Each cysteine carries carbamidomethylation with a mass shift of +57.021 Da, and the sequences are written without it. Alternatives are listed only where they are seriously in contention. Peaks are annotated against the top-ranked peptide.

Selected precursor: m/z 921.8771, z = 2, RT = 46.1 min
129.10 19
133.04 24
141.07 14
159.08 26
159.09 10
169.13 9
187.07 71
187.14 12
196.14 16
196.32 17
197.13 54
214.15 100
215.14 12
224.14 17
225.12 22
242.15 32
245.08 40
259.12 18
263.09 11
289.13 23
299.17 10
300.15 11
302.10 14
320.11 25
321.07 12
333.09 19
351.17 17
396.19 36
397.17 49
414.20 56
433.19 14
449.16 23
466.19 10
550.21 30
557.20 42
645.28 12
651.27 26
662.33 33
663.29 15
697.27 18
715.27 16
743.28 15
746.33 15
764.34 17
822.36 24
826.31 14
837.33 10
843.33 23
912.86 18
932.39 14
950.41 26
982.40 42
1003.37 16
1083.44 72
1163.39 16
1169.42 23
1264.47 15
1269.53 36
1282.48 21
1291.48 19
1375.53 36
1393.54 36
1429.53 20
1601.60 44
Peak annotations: 263.09 y_2 +ED; 320.11 y_3 +G; 433.19 y_4 +I; 662.33 y_6 +KT; 822.36 y_7 +C; 982.40 y_8 +C; 1083.44 y_9 +T; 1269.53 y_10 +W; 715.27 y_11²⁺ +C; 1601.60 y_13 +GD; 242.15 b_2 +QL; 299.17 b_3 +G; 414.20 b_4 +D; 245.08 y_2-H2O; 302.10 y_3-H2O; 224.14 b_2-H2O; 225.12 b_2-NH3; 396.19 b_4-H2O; 397.17 b_4-NH3; 557.20 b_5-NH3; 743.28 b_6-NH3; 843.33 b_7-H2O; 1003.37 b_8-H2O; 1163.39 b_9-H2O; 1291.48 b_10-H2O; 1393.54 b_11-NH3; 697.27 b_11-NH3²⁺; 214.15 a_2; 912.86 p-H2O²⁺; 159.08 int. GE-CO; 187.07 int. GE; 187.14 int. TI-CO; 197.13 int. TI-H2O; 215.14 int. TI; 289.13 int. CK; 300.15 int. IGE; 321.07 int. CC; 333.09 int. GDC; 449.16 int. CCK; 550.21 int. TCCK; 133.04 imm(C(cam)); 159.09 imm(W)
First choice: QLGDCWTCCKTIGED
Confidence in the match: firm
Formula: C74H115N21O28S3
Mass error: +0.8 ppm
Bond coverage: 11 of 14
Source protein: Uncharacterized protein (SMACR_05197, A0A8S8ZSJ1)
Residues: 102-116
Species: Sordaria macrospora
Measured neutral mass: 1841.740 Da
Residues whose order the peaks leave open: Q1-L2, K10-T11, E14-D15

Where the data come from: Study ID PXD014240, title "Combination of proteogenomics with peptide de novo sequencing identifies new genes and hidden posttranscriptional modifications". Sample: Sordaria macrospora. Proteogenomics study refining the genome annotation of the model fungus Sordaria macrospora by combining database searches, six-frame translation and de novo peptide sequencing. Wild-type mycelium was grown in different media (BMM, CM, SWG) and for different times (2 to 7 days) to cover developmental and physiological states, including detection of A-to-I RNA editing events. Sample conditions: strain: R19027 (wild type); genotype: wild type; genome: PRJNA391581; material: mycelium; time: 7 days; medium: BMM liquid medium; method: trypsin digestion, pH 8. The proteins were cleaved with trypsin.